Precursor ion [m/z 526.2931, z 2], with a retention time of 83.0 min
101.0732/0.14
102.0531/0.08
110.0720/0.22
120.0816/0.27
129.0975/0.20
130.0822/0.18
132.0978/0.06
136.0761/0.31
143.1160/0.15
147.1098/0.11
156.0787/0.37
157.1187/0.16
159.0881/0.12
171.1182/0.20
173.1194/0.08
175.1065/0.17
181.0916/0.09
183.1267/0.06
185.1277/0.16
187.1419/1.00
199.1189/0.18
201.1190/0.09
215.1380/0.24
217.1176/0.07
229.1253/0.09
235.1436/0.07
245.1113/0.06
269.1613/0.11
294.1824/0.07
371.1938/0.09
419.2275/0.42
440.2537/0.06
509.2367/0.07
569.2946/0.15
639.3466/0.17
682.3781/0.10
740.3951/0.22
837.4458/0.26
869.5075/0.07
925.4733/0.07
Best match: TLPTLQELH (secure, 99%)
PTMs: none
Elemental formula: C47H78N12O15
Calculated mass: 1050.5710 Da
Precursor mass error: +0.7 ppm
Cleavages seen: 5 of 8
Protein match: Ribonuclease inhibitor (RNH1, P13489)
Protein positions: 111-119
Protein's organism: Homo sapiens
Observed mass: 1050.572 Da
Order taken from the database: T1-L2, L5-E7
Annotated peaks: 187.14: a2+, 419.23: y7++, 156.08: y1+, 837.45: y7+, 215.14: b2+, 740.40: y6+, 110.07: imm(H), 639.35: y5+, 569.29: internal PTLQE, 269.16: y2+, 682.38: internal PTLQEL, 371.19: internal LQE, 294.18: b3-H2O+, 509.24: y4-NH3+, 440.25: internal PTLQ

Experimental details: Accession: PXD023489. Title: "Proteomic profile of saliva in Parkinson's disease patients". Species of origin: Homo sapiens. Sample details: material: saliva. The digest was prepared with trypsin. The mass spectrometer was Q Exactive.